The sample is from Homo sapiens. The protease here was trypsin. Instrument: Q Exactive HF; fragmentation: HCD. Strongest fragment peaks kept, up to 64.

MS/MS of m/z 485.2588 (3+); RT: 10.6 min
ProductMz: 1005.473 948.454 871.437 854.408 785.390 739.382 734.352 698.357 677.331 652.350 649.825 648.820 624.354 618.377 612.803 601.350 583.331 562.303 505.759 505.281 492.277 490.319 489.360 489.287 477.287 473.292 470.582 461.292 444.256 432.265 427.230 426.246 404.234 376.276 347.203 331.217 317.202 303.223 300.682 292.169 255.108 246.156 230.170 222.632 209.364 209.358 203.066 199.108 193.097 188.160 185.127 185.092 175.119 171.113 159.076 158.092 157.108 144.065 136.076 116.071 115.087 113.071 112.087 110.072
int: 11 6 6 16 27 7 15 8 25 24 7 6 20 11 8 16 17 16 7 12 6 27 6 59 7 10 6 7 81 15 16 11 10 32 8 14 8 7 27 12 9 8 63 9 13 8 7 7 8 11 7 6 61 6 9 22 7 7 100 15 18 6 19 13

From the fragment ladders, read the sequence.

Since the precursor at m/z 485.2588 has charge 3+, its neutral mass is 1452.755 Da.

y series (read from the C-terminus; start 19.018, water plus a proton):
y1 175.119: +156.101 = R
y2 246.156: +71.037 = A
y3 347.203: +101.047 = T
y4 444.256: +97.053 = P
MH+ minus the last y ion: 1009.51 = a stretch that the mass alone does not identify

b series, N-terminal end first, starting from the mass of a proton (1.007):
b1 331.217: +330.210 = T with the terminal +229.16
b2 432.265: +101.048 = T
b3 489.287: +57.022 = G
b4 652.350: +163.063 = Y
b5 739.382: +87.032 = S
b6 854.408: +115.026 = D

Between the cleavages of b 854.408 and y 444.256, by the precursor mass: 156.11 = R

With a calculated mass of 1452.752 Da, (tmt)-TTGYSDRPTAR is the matched peptide.

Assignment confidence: almost certain, 99%
Annotated peaks:
136.076	immonium Y
444.256	y4
230.170	tag ion
175.119	y1
489.287	b3
785.390	y7-NH3
300.682	y5++
652.350	b4
158.092	y1-NH3
624.354	a4
112.087	immonium R-NH3
583.331	y5-NH3
427.230	y4-NH3
854.408	b6
432.265	b2
331.217	b1
292.169	y5-NH3++
426.246	y4-H2O
1005.473	y9-NH3
159.076	int(TG)
222.632	y4++
246.156	y2
698.357	y6-NH3
347.203	y3
739.382	b5
461.292	a3
303.223	a1
505.759	b7++
157.108	y1-H2O
199.108	int(PT)
203.066	int(SD)
948.454	y8-NH3
171.113	int(PT-CO)